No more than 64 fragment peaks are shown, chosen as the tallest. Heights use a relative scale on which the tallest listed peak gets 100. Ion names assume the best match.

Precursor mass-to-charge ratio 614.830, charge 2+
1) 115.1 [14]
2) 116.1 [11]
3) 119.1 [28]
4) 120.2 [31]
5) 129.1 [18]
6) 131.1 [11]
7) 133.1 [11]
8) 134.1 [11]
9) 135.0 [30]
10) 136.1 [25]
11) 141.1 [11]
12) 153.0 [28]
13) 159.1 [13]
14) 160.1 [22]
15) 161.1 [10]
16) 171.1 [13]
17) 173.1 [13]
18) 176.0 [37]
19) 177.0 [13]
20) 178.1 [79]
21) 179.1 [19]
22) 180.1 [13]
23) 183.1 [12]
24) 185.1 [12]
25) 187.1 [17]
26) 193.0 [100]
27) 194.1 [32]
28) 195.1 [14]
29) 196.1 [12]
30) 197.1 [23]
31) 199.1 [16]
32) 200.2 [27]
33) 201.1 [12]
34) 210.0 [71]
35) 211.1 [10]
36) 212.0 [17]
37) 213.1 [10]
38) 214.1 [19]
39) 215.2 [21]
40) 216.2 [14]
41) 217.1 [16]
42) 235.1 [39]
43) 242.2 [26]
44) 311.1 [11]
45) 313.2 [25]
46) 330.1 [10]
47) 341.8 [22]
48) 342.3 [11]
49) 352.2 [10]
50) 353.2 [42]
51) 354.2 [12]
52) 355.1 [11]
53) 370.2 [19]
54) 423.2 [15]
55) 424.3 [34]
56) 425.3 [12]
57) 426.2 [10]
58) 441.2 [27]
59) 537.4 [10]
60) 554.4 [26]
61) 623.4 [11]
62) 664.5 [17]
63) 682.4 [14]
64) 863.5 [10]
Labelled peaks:
- 134.1: y1+ +D
- 235.1: y2+ +T
- 242.2: b2+ +QL
- 370.2: b3+ +Q
- 441.2: b4+ +A
- 554.4: b5+ +L
- 682.4: b6+ +Q
- 217.1: y2-H2O+
- 352.2: b3-H2O+
- 353.2: b3-NH3+
- 423.2: b4-H2O+
- 424.3: b4-NH3+
- 537.4: b5-NH3+
- 664.5: b6-H2O+
- 863.5: b8-H2O+
- 214.1: a2+
- 342.3: a3+
- 354.2: b3-NH3+ isotope
- 425.3: b4-NH3+ isotope
Proposed sequence: QLQALQAQLTD
Reliability: 99%
Alternative assignments: none close
Explained intensity: 28% | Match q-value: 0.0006 | Measured neutral mass: 1227.645 Da | Order not fixed by the main ion series: Q1-L2, A7-L9

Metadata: The proteins had been digested by trypsin. Spectra were acquired by HCD fragmentation. Fragment masses are of low resolution, good to about 0.5 m/z.